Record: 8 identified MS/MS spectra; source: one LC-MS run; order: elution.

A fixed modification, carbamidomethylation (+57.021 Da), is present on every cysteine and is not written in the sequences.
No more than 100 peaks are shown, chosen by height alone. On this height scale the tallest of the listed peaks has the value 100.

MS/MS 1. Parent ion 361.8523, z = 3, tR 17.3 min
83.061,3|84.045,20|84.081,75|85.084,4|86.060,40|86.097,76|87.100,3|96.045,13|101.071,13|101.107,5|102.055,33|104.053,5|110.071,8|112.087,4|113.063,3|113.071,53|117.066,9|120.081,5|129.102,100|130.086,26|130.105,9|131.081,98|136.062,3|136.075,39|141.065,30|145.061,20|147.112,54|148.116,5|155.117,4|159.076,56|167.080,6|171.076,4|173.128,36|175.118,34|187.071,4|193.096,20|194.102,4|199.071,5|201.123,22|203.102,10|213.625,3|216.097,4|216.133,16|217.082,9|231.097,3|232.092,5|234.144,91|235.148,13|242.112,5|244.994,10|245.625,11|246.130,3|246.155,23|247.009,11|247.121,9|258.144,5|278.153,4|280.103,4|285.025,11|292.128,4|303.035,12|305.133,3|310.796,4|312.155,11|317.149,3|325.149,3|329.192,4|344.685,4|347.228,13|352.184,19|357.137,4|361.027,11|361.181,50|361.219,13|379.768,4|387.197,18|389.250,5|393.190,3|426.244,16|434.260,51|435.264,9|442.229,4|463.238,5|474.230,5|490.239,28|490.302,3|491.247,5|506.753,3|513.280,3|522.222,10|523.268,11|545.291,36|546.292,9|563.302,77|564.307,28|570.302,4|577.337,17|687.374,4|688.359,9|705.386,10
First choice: ASGYQSSQKK (99%)
Precursor mass error: -0.5 ppm
Order taken from the database: Q5-S6, S7-K9
Marked peaks: 129.102 [y1-H2O] | 131.081 [a2] | 84.081 [immonium K-NH3] | 159.076 [b2] | 147.112 [y1] | 136.075 [immonium Y] | 141.065 [b2-H2O] | 130.086 [y1-NH3] | 84.045 [immonium Q-NH3] | 101.071 [immonium Q] | 705.386 [y6] | 688.359 [y6-NH3] | 130.105 [y1-H2O 13C] | 463.238 [y8²⁺] | 101.107 [immonium K] | 148.116 [y1 13C] | 687.374 [y6-H2O] | 85.084 [immonium K-NH3 13C] | 344.685 [y6-NH3²⁺] | 216.097 [b3] | 490.302 [y4] | 506.753 [y9²⁺]

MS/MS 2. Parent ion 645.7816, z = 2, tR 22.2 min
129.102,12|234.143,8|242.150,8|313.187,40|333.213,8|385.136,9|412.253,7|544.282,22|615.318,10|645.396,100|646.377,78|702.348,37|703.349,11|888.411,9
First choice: EDGTGESAGGSPAR (90%)
Precursor mass error: +0.2 ppm
Order taken from the database: E1-T4, G5-E6, G9-R14
Marked peaks: 702.348 [y8] | 544.282 [y6] | 703.349 [y8 13C] | 615.318 [y7] | 888.411 [y10] | 385.136 [b4-H2O]

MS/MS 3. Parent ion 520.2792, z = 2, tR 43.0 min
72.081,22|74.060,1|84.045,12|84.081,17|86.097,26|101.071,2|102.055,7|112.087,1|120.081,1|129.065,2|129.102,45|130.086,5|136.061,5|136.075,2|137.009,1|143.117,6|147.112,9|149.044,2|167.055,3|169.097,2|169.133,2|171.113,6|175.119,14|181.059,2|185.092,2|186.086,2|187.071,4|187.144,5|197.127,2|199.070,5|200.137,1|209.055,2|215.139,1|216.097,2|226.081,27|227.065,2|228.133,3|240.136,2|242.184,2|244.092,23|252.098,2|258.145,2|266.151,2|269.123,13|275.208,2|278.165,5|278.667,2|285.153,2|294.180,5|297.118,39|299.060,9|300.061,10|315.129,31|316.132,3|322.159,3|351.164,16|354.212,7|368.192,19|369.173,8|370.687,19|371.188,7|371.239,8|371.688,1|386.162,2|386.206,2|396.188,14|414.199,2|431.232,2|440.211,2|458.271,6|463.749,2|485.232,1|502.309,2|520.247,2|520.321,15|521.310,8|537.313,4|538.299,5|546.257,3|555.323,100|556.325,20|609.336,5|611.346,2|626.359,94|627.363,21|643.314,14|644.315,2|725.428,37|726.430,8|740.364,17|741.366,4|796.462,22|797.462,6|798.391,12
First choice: ENAVAPSPVR (99%)
Precursor mass error: -1.9 ppm
Order taken from the database: E1-N2, P8-V9
Marked peaks: 555.323 [y5] | 626.359 [y6] | 297.118 [b3-H2O] | 725.428 [y7] | 315.129 [b3] | 226.081 [b2-H2O] | 244.092 [b2] | 796.462 [y8] | 72.081 [immonium V] | 627.363 [y6 13C] | 556.325 [y5 13C] | 396.188 [b4-H2O] | 175.119 [y1] | 84.045 [immonium E-H2O] | 371.239 [y3] | 726.430 [y7 13C] | 354.212 [y3-NH3] | 102.055 [a1] | 797.462 [y8 13C] | 458.271 [y4] | 143.117 [internal AV-CO] | 171.113 [internal AV] | 609.336 [y6-NH3] | 278.165 [y5²⁺] | 538.299 [y5-NH3] | 537.313 [y5-H2O] | 316.132 [b3 13C] | 414.199 [b4] | 216.097 [a2] | 285.153 [internal NAV] | 169.097 [internal AP] | 186.086 [internal NA] | 197.127 [internal PV] | 185.092 [internal PS] | 169.133 [internal PV-CO] | 227.065 [b2-NH3] | 278.667 [y5²⁺ 13C] | 485.232 [b5] | 112.087 [immonium R-NH3]
Probably co-isolated: EGIPPDQQR (2+), giving 187.071 [b2] | 431.232 [y3] | 546.257 [y4] | 643.314 [y5] | 740.364 [y6]

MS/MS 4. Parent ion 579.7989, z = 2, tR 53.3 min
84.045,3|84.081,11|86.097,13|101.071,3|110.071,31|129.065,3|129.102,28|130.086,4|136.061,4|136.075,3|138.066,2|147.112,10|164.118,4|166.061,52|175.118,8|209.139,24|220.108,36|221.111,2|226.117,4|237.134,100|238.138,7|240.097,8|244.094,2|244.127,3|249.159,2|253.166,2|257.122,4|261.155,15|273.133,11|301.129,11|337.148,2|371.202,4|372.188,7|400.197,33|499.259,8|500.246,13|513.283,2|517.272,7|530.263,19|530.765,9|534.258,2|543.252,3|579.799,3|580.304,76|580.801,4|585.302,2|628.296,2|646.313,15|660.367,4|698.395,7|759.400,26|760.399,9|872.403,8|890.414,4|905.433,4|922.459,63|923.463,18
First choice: VHYLEQQNK (99%)
Precursor mass error: +0.3 ppm
Order taken from the database: none
Marked peaks: 237.134 [b2] | 922.459 [y7] | 400.197 [b3] | 110.071 [immonium H] | 129.102 [y1-H2O] | 759.400 [y6] | 209.139 [a2] | 530.263 [y8²⁺] | 923.463 [y7 13C] | 261.155 [y2] | 646.313 [y5] | 86.097 [immonium L/I] | 500.246 [y4-NH3] | 273.133 [internal HY-CO] | 84.081 [immonium K-NH3] | 301.129 [internal HY] | 147.112 [y1] | 760.399 [y6 13C] | 530.765 [y8²⁺ 13C] | 499.259 [y4-H2O] | 238.138 [b2 13C] | 372.188 [y3-NH3] | 517.272 [y4] | 905.433 [y7-NH3] | 371.202 [y3-H2O] | 130.086 [y1-NH3] | 257.122 [internal QQ] | 136.075 [immonium Y] | 543.252 [internal HYLE] | 84.045 [immonium E-H2O] | 101.071 [immonium Q] | 579.799 [precursor²⁺] | 244.127 [y2-NH3] | 513.283 [b4]

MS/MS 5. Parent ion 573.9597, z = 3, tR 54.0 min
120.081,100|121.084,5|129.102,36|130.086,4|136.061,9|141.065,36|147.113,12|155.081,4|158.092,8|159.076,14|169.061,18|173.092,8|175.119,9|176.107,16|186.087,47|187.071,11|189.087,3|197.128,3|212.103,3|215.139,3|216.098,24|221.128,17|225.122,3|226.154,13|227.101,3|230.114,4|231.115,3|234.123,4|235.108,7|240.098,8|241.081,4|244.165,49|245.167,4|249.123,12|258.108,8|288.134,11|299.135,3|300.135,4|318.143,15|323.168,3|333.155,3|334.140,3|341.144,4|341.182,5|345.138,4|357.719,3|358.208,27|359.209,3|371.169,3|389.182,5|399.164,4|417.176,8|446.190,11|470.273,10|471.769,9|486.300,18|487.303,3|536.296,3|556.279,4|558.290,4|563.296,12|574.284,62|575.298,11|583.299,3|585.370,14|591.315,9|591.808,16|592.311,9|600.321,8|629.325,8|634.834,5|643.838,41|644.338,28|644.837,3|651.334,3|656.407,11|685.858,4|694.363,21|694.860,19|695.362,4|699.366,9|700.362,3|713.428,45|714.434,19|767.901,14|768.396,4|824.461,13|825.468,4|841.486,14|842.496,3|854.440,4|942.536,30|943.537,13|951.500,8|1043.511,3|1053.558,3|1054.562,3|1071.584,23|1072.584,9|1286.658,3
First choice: ANFTSQETQGAVKNPK (99%)
Precursor mass error: -0.9 ppm
Order taken from the database: A1-N2
Marked peaks: 120.081 [immonium F] | 244.165 [y2] | 186.087 [b2] | 713.428 [y7] | 643.838 [y12²⁺] | 129.102 [y1-H2O] | 942.536 [y9] | 644.338 [y12²⁺ 13C] | 358.208 [y3] | 216.098 [internal SQ] | 1071.584 [y10] | 694.363 [y13²⁺] | 714.434 [y7 13C] | 694.860 [y13²⁺ 13C] | 486.300 [y4] | 169.061 [b2-NH3] | 221.128 [internal FT-CO] | 591.808 [y11-NH3²⁺] | 841.486 [y8] | 767.901 [y14²⁺] | 585.370 [y5] | 943.537 [y9 13C] | 824.461 [y8-NH3] | 226.154 [y2-H2O] | 249.123 [internal FT] | 147.113 [y1] | 656.407 [y6] | 446.190 [internal TSQE] | 1072.584 [y10 13C] | 591.315 [y11-H2O²⁺] | 592.311 [y11-NH3²⁺ 13C] | 471.769 [y9²⁺] | 600.321 [y11²⁺] | 417.176 [b4-NH3] | 258.108 [internal QE] | 240.098 [internal QE-H2O] | 158.092 [a2] | 121.084 [immonium F 13C] | 341.182 [y3-NH3] | 634.834 [y12-H2O²⁺] | 130.086 [y1-NH3] | 345.138 [internal SQE] | 695.362 [y13²⁺ 13C2] | 230.114 [internal TQ] | 768.396 [y14²⁺ 13C] | 825.468 [y8-NH3 13C] | 245.167 [y2 13C] | 644.837 [y12²⁺ 13C2] | 1053.558 [y10-H2O] | 842.496 [y8 13C] | 1286.658 [y12] | 189.087 [internal TS] | 487.303 [y4 13C] | 536.296 [y10²⁺] | 1054.562 [y10-H2O 13C] | 231.115 [internal FT-H2O] | 212.103 [internal NP] | 359.209 [y3 13C] | 333.155 [b3]

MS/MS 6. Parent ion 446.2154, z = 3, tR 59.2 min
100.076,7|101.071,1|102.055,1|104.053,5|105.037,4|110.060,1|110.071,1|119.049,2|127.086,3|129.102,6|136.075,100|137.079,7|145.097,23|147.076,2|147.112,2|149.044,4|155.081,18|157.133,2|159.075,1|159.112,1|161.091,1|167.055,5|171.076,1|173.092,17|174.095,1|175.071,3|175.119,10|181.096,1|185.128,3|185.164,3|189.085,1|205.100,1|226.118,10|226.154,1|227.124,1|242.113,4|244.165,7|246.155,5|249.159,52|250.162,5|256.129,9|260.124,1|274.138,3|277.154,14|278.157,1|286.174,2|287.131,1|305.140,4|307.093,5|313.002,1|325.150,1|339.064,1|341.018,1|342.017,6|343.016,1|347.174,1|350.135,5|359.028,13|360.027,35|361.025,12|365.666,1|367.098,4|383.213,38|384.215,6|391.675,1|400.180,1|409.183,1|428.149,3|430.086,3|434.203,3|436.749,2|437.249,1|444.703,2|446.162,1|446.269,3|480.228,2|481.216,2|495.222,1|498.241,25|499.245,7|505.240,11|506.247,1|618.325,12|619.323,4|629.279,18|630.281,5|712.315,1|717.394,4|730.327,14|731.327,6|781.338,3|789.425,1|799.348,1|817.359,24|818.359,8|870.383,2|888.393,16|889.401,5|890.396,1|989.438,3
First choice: YLATASTMDHAR (99%)
Precursor mass error: +0.2 ppm
Order taken from the database: Y1-L2
Marked peaks: 136.075 [immonium Y] | 249.159 [a2] | 383.213 [y3] | 498.241 [y4] | 817.359 [y7] | 145.097 [internal AT-CO] | 629.279 [y5] | 155.081 [internal AT-H2O] | 173.092 [internal AT] | 888.393 [y8] | 277.154 [b2] | 730.327 [y6] | 175.119 [y1] | 818.359 [y7 13C] | 137.079 [immonium Y 13C] | 499.245 [y4 13C] | 731.327 [y6 13C] | 384.215 [y3 13C] | 889.401 [y8 13C] | 104.053 [immonium M] | 246.155 [y2] | 250.162 [a2 13C] | 630.281 [y5 13C] | 242.113 [internal TAS-H2O] | 185.128 [internal LA] | 989.438 [y9] | 157.133 [internal LA-CO] | 286.174 [internal LAT] | 870.383 [y8-H2O] | 481.216 [y4-NH3] | 480.228 [y4-H2O] | 159.075 [internal AS] | 799.348 [y7-H2O] | 110.071 [immonium H] | 365.666 [y6²⁺] | 161.091 [internal ST-CO] | 260.124 [internal TAS] | 712.315 [y6-H2O] | 409.183 [y7²⁺] | 174.095 [internal AT 13C] | 400.180 [y7-H2O²⁺] | 278.157 [b2 13C] | 495.222 [y9²⁺] | 189.085 [internal ST] | 890.396 [y8 13C2] | 171.076 [internal ST-H2O]

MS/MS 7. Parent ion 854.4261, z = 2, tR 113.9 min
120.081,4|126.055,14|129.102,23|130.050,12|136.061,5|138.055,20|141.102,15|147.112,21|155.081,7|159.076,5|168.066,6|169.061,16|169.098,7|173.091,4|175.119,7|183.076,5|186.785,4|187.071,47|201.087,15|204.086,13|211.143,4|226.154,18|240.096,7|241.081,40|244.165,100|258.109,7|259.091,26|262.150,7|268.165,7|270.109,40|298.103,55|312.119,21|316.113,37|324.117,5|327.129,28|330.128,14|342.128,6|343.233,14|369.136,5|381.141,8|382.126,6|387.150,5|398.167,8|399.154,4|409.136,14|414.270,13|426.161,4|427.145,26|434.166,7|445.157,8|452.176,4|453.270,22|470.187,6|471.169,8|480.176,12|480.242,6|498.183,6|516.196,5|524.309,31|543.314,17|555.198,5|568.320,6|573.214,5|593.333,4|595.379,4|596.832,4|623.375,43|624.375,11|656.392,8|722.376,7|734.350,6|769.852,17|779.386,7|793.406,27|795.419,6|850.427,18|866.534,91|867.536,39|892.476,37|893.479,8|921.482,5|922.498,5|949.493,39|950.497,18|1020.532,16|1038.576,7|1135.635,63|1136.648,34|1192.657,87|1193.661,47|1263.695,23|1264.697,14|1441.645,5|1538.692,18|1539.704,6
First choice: EGEEAGPGDPLLEAVPK (99%)
Precursor mass error: +0.8 ppm
Order taken from the database: E1-G2, G8-D9, P10-L11
Marked peaks: 244.165 [y2] | 866.534 [y8] | 1192.657 [y12] | 1135.635 [y11] | 298.103 [b3-H2O] | 1193.661 [y12 13C] | 187.071 [b2] | 623.375 [internal PLLEAV] | 241.081 [internal EE-H2O] | 270.109 [internal PGD] | 867.536 [y8 13C] | 316.113 [b3] | 1136.648 [y11 13C] | 524.309 [internal PLLEA] | 327.129 [internal GPGD] | 427.145 [b4-H2O] | 259.091 [internal EE] | 129.102 [y1-H2O] | 1263.695 [y13] | 453.270 [internal PLLE] | 312.119 [internal EEA-H2O] | 147.112 [y1] | 226.154 [y2-H2O] | 543.314 [y5] | 169.061 [b2-H2O] | 201.087 [internal EA] | 343.233 [y3] | 1264.697 [y13 13C] | 330.128 [internal EEA] | 414.270 [y4] | 624.375 [internal PLLEAV 13C] | 656.392 [y6] | 445.157 [b4] | 155.081 [internal GP] | 258.109 [internal EAG] | 1038.576 [y10] | 240.096 [internal EAG-H2O] | 268.165 [internal AVP] | 480.242 [internal PGDPL] | 568.320 [y11²⁺] | 498.183 [b5-H2O] | 555.198 [b6-H2O] | 516.196 [b5] | 159.076 [a2] | 387.150 [internal GEEA] | 573.214 [b6] | 183.076 [internal EA-H2O] | 596.832 [y12²⁺] | 211.143 [internal PL] | 173.091 [internal EA-CO]

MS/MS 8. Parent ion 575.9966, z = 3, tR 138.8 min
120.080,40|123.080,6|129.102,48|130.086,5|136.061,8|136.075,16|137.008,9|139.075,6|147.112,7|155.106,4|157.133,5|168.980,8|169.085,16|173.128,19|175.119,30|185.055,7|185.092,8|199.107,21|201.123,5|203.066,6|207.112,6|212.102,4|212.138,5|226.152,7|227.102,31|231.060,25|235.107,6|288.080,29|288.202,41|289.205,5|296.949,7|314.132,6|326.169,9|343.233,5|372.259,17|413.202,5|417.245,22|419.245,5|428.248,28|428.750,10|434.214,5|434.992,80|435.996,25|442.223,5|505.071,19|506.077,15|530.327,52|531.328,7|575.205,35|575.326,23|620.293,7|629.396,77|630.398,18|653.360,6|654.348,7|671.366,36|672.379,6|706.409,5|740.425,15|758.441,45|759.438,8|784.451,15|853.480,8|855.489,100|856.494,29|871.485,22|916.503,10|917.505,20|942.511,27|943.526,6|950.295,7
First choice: TKLEQALSPEVLELR (98%)
Precursor mass error: +0.4 ppm
Order taken from the database: T1-L3, E4-A6
Marked peaks: 855.489 [y7] | 629.396 [y5] | 530.327 [y4] | 758.441 [y6] | 288.202 [y2] | 671.366 [b6] | 227.102 [internal PE] | 175.119 [y1] | 856.494 [y7 13C] | 428.248 [y7²⁺] | 942.511 [y8] | 417.245 [y3] | 871.485 [b8] | 199.107 [internal PE-CO] | 173.128 [internal LS-CO] | 630.398 [y5 13C] | 740.425 [y6-H2O] | 784.451 [b7] | 428.750 [y7²⁺ 13C] | 326.169 [internal PEV] | 853.480 [b8-H2O] | 185.092 [internal SP] | 759.438 [y6 13C] | 531.328 [y4 13C] | 654.348 [b6-NH3] | 314.132 [internal SPE] | 653.360 [b6-H2O] | 201.123 [internal LS] | 413.202 [internal SPEV] | 289.205 [y2 13C] | 343.233 [b3] | 419.245 [y7-H2O²⁺] | 212.138 [b2-H2O]

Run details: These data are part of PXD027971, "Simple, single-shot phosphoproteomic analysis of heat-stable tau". Organisms in this study: Macaca mulatta and Rattus norvegicus. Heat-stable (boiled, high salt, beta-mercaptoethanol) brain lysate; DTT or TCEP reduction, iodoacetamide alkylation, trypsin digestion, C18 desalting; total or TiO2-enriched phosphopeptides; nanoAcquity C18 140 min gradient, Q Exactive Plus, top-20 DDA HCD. Sample details: material: dorsolateral prefrontal cortex; time: 28.6 years of age; age group: aged; extract: heat-stable fraction, total lysate (unenriched). The protein sample was treated with trypsin for digestion.